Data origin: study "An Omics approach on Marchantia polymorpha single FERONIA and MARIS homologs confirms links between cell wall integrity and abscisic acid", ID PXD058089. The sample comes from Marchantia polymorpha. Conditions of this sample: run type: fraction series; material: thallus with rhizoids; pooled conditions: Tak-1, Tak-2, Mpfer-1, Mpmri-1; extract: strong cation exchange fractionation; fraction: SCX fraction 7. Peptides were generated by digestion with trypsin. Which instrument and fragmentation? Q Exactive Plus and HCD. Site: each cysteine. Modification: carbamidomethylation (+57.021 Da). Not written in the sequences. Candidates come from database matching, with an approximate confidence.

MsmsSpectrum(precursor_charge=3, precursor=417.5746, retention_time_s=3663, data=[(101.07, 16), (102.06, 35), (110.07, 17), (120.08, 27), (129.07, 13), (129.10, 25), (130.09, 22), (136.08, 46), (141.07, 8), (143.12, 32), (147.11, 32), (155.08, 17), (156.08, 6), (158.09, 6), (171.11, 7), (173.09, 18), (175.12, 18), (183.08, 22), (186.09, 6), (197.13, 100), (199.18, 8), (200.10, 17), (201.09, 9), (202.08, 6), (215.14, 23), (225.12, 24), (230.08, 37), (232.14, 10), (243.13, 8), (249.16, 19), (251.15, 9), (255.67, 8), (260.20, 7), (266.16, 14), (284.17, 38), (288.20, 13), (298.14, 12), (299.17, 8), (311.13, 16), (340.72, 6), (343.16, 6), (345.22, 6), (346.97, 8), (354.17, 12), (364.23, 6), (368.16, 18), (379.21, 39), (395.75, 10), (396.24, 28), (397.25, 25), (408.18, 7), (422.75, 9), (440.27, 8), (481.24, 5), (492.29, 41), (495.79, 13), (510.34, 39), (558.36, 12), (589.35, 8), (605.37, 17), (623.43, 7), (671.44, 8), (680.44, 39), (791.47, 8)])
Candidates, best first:
  ELEAQGILLHK (0.99)
Formula: C56H95N15O17; Calculated monoisotopic mass: 1249.7030 Da; Precursor mass error: -0.9 ppm; Share of listed intensity explained: 40%; Bonds covered: 8 of 10; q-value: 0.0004; From protein: R3H domain-containing protein (Mp_7g14380, A0AAF6BZI6); Residues: 218-228; Order not shown by the fragments: E1-L2, A4-Q5
Peak assignments: y6 at 680.44, y4 at 510.34, y2 at 284.17, a1 at 102.06, y1 at 147.11, y7-NH3(2+) at 396.24, y3 at 397.25, y1-H2O at 129.10, b2-H2O at 225.12, a2 at 215.14, y1-NH3 at 130.09, imm H at 110.07, imm Q at 101.07, y2-H2O at 266.16, y9-H2O(2+) at 495.79, b3-H2O at 354.17, internal QGI at 299.17, y7-NH3 at 791.47, b2 at 243.13, y4(2+) at 255.67, y8(2+) at 440.27, y5 at 623.43, y6(2+) at 340.72, internal LLH at 364.23